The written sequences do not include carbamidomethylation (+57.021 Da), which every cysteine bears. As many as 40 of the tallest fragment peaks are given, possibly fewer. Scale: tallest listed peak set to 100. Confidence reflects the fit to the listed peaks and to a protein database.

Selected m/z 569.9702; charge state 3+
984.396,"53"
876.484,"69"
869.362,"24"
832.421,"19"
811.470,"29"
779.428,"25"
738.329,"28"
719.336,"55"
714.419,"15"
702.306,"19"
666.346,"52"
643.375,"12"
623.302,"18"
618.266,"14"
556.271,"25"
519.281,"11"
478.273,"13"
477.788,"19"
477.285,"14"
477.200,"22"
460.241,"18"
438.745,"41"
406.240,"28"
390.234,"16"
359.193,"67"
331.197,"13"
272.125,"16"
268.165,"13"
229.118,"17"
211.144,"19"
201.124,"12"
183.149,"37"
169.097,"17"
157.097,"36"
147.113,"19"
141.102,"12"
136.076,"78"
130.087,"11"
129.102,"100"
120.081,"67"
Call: KNPSEYLPLFETAAK (confident, 99%)
Mods: none | Monoisotopic mass: 1706.8879 Da | Matched intensity: 59% | Protein's organism: Nematostella vectensis | Precursor neutral mass: 1706.889 Da
Explained peaks: {"129.10": "y1-H2O", "136.08": "imm Y", "876.48": "y8", "120.08": "imm F", "719.34": "b6", "666.35": "y6", "438.75": "y8++", "183.15": "int(LP-CO)", "556.27": "b5", "779.43": "y7", "477.20": "int(PSEY)", "147.11": "y1", "702.31": "b6-NH3", "211.14": "int(LP)", "832.42": "b7", "390.23": "y4", "201.12": "y2-NH3", "130.09": "y1-NH3", "519.28": "y5"}

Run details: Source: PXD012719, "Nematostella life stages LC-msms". Species: Nematostella vectensis. For digestion, trypsin was used. Acquisition details: instrument Q Exactive, fragmentation HCD.